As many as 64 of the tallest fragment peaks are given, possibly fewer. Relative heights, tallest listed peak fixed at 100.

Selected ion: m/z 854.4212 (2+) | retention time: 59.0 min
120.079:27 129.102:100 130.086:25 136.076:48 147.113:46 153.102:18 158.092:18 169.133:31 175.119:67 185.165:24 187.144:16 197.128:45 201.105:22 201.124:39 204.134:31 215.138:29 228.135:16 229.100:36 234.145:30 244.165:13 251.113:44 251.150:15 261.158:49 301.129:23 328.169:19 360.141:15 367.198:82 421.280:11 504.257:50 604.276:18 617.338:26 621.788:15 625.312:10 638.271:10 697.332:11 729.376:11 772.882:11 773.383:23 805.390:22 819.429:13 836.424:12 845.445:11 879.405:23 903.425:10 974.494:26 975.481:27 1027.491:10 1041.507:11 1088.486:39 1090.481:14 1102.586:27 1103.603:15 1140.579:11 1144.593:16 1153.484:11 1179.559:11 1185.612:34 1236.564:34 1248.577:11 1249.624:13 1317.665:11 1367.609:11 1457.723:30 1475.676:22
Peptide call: VPMMM(ox)KEEVLHYGK
Posterior probability: 90%
Modified residues: oxidation on M5 | Chemical formula: C75H122N18O21S3 | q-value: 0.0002 | Observed mass: 1706.828 Da | Order not shown by the fragments: V1-P2, E8-V9
Peak annotations: {"y1-H2O+": 129.102, "y3+": 367.198, "y4+": 504.257, "Imm-Y": 136.076, "y1+": 147.113, "b2+": 197.128, "y2+": 204.134, "a2+": 169.133, "y9+": 1102.586, "y5+": 617.338, "y8+": 974.494, "y1-NH3+": 130.086, "b3+": 328.169, "int PMM": 360.141, "y10+": 1249.624, "y7+": 845.445, "b10-CH4SO+": 1140.579, "y10++": 625.312, "b9-CH4SO+": 1027.491}

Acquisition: Derived from Schistosoma mansoni. Experimental condition: material: male posterior third (back end); time: adult, 45 days after mouse infection; sex: male. Digestion enzyme: trypsin.